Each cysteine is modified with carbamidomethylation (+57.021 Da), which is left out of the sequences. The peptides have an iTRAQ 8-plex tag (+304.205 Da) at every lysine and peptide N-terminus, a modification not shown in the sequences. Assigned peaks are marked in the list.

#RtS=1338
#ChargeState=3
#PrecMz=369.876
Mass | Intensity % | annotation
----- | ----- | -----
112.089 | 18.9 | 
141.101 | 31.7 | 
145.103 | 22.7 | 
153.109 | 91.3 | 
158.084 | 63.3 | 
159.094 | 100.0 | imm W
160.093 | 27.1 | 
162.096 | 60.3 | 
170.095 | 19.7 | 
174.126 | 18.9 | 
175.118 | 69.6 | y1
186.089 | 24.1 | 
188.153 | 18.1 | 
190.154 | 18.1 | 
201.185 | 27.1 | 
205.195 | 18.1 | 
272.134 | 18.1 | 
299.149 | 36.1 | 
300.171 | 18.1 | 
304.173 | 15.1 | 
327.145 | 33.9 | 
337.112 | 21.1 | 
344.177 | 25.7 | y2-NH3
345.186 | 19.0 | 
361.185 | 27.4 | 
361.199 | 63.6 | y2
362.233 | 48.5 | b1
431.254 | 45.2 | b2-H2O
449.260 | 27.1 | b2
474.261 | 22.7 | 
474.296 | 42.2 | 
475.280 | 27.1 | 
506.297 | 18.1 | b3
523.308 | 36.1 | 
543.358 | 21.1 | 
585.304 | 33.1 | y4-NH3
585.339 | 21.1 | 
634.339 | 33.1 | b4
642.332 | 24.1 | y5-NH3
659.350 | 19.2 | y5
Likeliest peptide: GSGQIWR (secure, 99%)
Modifications: only the fixed ones | Matched intensity: 38% | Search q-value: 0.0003 | Protein match: SRCR domain-containing protein (CD163, A0ABI7XY34) | Protein's organism: Felis catus

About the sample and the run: The sample material stems from Felis catus. The sample: time: 7 days post-infection. Digestion: trypsin. Instrument for these spectra: TripleTOF 5600.